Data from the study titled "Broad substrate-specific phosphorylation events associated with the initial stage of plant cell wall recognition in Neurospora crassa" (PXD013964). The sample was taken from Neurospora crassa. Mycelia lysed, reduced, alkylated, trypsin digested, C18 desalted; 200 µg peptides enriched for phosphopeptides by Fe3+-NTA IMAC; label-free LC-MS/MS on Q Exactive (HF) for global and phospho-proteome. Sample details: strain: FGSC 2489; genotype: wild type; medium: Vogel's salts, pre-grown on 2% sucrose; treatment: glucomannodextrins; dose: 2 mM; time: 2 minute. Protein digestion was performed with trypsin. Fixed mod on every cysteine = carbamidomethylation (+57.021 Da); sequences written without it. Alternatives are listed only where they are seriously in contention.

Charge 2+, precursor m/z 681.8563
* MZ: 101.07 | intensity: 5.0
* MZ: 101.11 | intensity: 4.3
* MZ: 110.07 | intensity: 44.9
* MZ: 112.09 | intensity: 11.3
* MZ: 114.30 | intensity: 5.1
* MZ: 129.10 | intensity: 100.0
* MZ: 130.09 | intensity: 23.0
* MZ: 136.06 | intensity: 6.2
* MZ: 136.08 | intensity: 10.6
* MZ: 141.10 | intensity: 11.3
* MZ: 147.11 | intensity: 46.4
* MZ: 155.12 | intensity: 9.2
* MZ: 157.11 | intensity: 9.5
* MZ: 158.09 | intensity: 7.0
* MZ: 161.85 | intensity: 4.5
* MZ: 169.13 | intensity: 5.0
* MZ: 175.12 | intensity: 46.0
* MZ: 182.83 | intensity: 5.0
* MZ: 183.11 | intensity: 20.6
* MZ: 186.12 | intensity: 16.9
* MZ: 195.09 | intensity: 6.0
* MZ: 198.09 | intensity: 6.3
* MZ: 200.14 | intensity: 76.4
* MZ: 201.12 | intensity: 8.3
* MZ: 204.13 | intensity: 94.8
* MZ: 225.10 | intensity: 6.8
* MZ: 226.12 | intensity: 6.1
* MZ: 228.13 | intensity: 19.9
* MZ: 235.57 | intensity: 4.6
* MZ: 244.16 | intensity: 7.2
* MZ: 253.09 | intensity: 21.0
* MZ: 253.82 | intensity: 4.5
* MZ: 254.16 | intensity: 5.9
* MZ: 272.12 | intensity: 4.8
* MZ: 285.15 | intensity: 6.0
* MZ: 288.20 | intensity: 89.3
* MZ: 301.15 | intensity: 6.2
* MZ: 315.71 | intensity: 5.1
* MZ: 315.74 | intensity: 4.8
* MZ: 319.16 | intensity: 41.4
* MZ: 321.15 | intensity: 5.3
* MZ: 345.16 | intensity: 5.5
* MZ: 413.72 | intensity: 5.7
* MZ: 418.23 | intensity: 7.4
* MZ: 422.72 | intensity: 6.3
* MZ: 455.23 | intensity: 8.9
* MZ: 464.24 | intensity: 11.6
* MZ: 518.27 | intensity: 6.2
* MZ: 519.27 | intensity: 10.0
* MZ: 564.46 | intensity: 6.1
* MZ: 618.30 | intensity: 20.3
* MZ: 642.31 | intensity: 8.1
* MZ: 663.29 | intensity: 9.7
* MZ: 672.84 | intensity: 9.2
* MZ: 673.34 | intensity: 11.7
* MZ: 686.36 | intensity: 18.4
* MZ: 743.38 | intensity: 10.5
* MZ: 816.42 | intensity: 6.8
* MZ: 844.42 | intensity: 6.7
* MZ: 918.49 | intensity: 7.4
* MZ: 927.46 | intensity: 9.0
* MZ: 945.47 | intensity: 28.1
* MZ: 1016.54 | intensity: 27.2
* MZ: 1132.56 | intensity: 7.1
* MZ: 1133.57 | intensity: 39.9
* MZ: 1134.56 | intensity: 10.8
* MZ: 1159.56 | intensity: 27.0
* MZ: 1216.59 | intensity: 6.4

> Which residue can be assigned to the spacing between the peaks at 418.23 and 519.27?
The observed gap, 101.04, agrees with the residue mass of threonine (T), 101.05.

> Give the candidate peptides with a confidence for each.
RPTYPAGTTVDGK (99%)

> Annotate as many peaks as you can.
immonium K (101.11), immonium R-NH3 (112.09), y1-H2O (129.10), y1-NH3 (130.09), immonium Y (136.08), y1 (147.11), y2-H2O (186.12), y2 (204.13), internal-PAG (226.12), b2 (254.16), internal-VDG (272.12), y3-H2O (301.15), y3 (319.16), b8-H2O 2+ (413.72), y4 (418.23), b8 2+ (422.72), b9-H2O 2+ (464.24), b4 (518.27), y5 (519.27), prec-H2O 2+ (672.84), prec-NH3 2+ (673.34), b6 (686.36), b7 (743.38), b8 (844.42), b9-H2O (927.46), b9 (945.47), b11 (1159.56), b12 (1216.59)

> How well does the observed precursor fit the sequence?
Theoretical m/z 681.8542; mass error +3.0 ppm.

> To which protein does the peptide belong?
Cytosolic Fe-S cluster assembly factor cfd1 (cfd1, Q8X0F1), residues 244 to 256.

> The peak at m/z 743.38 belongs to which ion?
m/z 743.38 is b7: the first 7 residues (RPTYPAG), charge 1+.